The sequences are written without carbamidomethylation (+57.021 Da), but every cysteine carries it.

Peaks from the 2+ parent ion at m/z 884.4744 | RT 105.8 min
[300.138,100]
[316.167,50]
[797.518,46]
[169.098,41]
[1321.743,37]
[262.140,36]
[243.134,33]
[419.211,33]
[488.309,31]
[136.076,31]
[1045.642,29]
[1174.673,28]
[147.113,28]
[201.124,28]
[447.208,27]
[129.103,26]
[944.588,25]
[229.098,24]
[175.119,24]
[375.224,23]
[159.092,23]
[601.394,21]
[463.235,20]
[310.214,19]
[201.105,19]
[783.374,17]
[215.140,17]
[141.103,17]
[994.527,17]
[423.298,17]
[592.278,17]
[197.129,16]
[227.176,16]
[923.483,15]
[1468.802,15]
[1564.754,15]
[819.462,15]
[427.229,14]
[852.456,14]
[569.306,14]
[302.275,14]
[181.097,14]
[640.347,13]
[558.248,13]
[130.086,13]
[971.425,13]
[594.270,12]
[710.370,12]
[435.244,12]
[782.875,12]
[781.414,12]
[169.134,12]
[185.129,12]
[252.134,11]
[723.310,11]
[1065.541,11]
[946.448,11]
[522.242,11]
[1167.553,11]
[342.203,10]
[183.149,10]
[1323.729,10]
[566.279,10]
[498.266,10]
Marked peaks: 147.113 is y1 +K, 262.140 is y2 +D, 375.224 is y3 +I, 488.309 is y4 +L, 601.394 is y5 +I, 797.518 is y7 +PV, 944.588 is y8 +F, 1045.642 is y9 +T, 1174.673 is y10 +E, 1321.743 is y11 +F, 1468.802 is y12 +F, 229.098 is b2 +MP, 300.138 is b3 +A, 447.208 is b4 +F, 594.270 is b5 +F, 723.310 is b6 +E, 971.425 is b8 +TF, 1167.553 is b10 +PV, 129.103 is y1-18, 130.086 is y1-17, 201.105 is a2, 419.211 is a4, 566.279 is a5, 141.103 is int. PA-28, 169.098 is int. PA, 169.134 is int. PV-28, 197.129 is int. PV, 227.176 is int. IL, 310.214 is int. PVI, 316.167 is int. PAF, 342.203 is int. LID, 423.298 is int. PVIL, 463.235 is int. PAFF, 592.278 is int. PAFFE
Peptide call: MPAFFETFPVILIDK
Certainty: high
Mods: none
Chemical formula: C87H130N16O21S
Monoisotopic mass: 1766.9317 Da
Intensity explained: 65%
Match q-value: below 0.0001
From protein: Photosystem II CP47 reaction center protein (psbB, D1J718)
Position in protein: 360-374
Stretches of unproven order: M1-P2, P9-V10

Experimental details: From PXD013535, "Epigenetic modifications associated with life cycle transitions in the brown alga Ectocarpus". Taxonomy: Ectocarpus siliculosus. Sample conditions: strain: Ec32; material: histones from isolated nuclei; extract: acid-extracted histones, SDS-PAGE gel band, protease digest. The digestion used trypsin. Data were collected with HCD fragmentation on Q Exactive HF-X.